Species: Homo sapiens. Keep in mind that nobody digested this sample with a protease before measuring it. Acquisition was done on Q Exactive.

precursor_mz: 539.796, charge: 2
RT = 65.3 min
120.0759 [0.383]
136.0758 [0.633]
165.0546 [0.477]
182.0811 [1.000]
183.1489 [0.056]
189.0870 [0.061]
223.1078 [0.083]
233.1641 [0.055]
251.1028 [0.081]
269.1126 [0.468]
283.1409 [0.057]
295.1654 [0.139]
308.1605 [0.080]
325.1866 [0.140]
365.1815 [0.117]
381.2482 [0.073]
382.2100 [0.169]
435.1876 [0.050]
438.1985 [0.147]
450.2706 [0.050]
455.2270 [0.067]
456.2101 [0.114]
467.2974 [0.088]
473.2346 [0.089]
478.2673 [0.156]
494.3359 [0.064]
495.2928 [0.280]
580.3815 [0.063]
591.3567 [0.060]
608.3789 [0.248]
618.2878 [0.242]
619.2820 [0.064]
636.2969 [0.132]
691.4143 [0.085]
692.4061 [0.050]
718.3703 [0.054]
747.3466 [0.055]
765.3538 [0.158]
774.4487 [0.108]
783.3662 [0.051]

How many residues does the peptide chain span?
Its length is 10 residues.

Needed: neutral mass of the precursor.
A neutral mass of 1077.577 Da follows from (m/z − 1.00728) × 2.

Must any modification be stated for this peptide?
No, none to report.

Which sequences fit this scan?
#1 NPIGILTTSY (0.99)

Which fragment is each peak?
182.0811 y1
136.0758 imm Y
269.1126 y2
495.2928 b5
608.3789 b6
382.2100 b4
478.2673 b5-NH3
325.1866 b3
365.1815 b4-NH3
467.2974 a5
691.4143 b7-H2O
251.1028 y2-H2O
308.1605 b3-NH3
381.2482 int PIGI
494.3359 int PIGIL
580.3815 a6
189.0870 int TS
591.3567 b6-NH3
692.4061 b7-NH3